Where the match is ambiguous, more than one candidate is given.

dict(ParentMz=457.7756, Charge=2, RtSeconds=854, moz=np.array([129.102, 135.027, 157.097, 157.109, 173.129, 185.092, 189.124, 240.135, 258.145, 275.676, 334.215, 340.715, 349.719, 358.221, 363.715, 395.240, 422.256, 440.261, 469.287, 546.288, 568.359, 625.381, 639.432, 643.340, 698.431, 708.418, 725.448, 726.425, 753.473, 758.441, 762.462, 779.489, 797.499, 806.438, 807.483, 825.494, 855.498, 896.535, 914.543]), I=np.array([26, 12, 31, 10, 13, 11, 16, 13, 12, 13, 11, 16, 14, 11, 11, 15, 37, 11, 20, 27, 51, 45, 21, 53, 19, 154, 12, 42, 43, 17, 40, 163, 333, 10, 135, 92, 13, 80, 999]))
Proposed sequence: RPSKVGTVA, 99%
Modifications: none
Formula: C39H71N13O12
Calculated monoisotopic mass: 913.5345 Da
Precursor error: +2.3 ppm
Intensity explained: 74%
Bond coverage: 6 of 8
Species: Homo sapiens
Order not shown by the fragments: P2-K4
Fragment ions:
189.124 y2
240.135 int(VGT-H2O)
258.145 int(VGT)
275.676 b5-H2O 2+
363.715 b7 2+
469.287 b4
568.359 b5
625.381 b6
698.431 a7
708.418 b7-H2O
726.425 b7
758.441 y8
797.499 a8
807.483 b8-H2O
825.494 b8
914.543 p

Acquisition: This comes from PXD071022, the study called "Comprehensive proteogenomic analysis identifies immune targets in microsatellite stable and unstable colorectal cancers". Derived from Homo sapiens. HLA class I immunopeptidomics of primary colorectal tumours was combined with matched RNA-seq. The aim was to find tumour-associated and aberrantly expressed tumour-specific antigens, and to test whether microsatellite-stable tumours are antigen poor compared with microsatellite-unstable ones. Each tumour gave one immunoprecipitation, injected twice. Experimental condition: material: primary tumor tissue (large intestine); clinical group: mucinous adenocarcinoma; extract: HLA class I peptides (W6/32 immunoprecipitation). Undigested sample; no protease applied. What were the spectra measured on? Orbitrap Ascend.